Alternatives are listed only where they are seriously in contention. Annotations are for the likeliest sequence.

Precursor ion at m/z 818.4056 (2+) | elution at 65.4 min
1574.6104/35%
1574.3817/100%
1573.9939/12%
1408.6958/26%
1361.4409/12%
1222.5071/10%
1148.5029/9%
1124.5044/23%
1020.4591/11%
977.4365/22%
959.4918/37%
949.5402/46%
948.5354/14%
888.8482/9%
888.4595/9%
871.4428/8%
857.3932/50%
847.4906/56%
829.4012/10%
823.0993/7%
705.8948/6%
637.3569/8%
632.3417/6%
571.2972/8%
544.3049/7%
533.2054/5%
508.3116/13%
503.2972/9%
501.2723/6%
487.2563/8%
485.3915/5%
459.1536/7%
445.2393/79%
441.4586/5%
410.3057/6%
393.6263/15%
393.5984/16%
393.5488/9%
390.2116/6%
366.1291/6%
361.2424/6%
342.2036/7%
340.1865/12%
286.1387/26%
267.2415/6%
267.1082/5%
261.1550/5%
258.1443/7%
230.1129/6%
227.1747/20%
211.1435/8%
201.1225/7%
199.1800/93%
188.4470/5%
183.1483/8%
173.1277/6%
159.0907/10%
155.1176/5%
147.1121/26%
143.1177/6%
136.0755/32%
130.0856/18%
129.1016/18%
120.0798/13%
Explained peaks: 147.1121 (y1 +K), 261.1550 (y2 +N), 445.2393 (y4 +PS), 544.3049 (y5 +V), 977.4365 (y9), 1124.5044 (y10 +F), 227.1747 (b2 +LL), 342.2036 (b3 +D), 129.1016 (y1-H2O), 130.0856 (y1-NH3), 199.1800 (a2), 286.1387 (int LDG), 120.0798 (F immonium)
Peptide: LLDGLFSAC(+57.02)DVPSNK [0.99]
PTMs: carbamidomethylation on C9; Matched intensity: 33%; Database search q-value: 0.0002; Organism: Schistosoma mansoni; Neutral mass: 1634.797 Da
Probable co-eluting peptide: LLDDTQTPIEFTIK/2 at m/z 817.44, with 361.2424 (y3), 508.3116 (y4), 637.3569 (y5), 847.4906 (y7), 948.5354 (y8)

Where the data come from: The biological source of the sample is Schistosoma mansoni. Dissected worm fragments were sonicated, denatured with RapiGest, reduced, alkylated and trypsin-digested; 700 ng of peptides per run were separated over a 90 min gradient on a Q Exactive HF in positive mode with Top16 DDA. The sample: material: esophageal fragment of adult worm; time: adult, 45 days after mouse infection. The digest was prepared with trypsin. Acquired on Q Exactive HF.